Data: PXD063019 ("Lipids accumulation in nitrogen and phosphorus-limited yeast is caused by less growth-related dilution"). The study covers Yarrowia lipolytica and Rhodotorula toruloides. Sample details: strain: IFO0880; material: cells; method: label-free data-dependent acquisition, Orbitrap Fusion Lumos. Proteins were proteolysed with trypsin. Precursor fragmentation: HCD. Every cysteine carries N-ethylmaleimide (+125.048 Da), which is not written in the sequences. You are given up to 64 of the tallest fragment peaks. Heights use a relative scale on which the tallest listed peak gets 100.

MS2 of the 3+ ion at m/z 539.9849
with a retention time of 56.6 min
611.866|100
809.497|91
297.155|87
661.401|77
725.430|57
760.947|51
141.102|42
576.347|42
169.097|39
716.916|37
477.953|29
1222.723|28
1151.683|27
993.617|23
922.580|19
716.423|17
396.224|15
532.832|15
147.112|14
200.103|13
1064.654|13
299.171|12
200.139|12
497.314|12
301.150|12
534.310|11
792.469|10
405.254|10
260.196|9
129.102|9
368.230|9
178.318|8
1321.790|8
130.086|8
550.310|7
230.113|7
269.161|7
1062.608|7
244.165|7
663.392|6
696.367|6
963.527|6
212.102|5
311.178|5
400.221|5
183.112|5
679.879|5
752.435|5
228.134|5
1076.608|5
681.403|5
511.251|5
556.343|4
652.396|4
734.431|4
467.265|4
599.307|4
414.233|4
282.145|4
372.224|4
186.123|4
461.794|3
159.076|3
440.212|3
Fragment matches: {"611.866": "y12^2", "809.497": "y7", "297.155": "b3", "661.401": "y13^2", "725.430": "y14^2", "760.947": "y15^2", "141.102": "a2", "576.347": "y11^2", "169.097": "b2", "716.916": "y14-NH3^2", "1222.723": "y12", "1151.683": "y11", "993.617": "y9", "922.580": "y8", "716.423": "y14-H2O^2", "396.224": "b4", "532.832": "y10^2", "147.112": "y1", "200.103": "internal-AQ", "1064.654": "y10", "299.171": "internal-AQV", "200.139": "internal-QV-CO", "497.314": "y9^2", "301.150": "internal-ASAA", "534.310": "precursor-NH3^3", "792.469": "y7-NH3", "405.254": "y7^2", "260.196": "y2", "129.102": "y1-H2O", "368.230": "a4", "1321.790": "y13", "130.086": "y1-NH3", "550.310": "internal-PRPAQ", "230.113": "internal-ASA", "269.161": "a3", "1062.608": "b11", "663.392": "internal-PRPAQL", "696.367": "b8", "212.102": "internal-ASA-H2O", "679.879": "b14^2", "752.435": "y15-NH3^2", "228.134": "internal-QV", "556.343": "y5", "652.396": "y13-H2O^2", "467.265": "b5", "461.794": "y8^2", "159.076": "internal-AS"}
Candidates, best first:
- PAQVASAALPRPAQLK (50%)
- PAQVASAAIPRPAQLK (50%)
Leucine and isoleucine cannot be told apart here.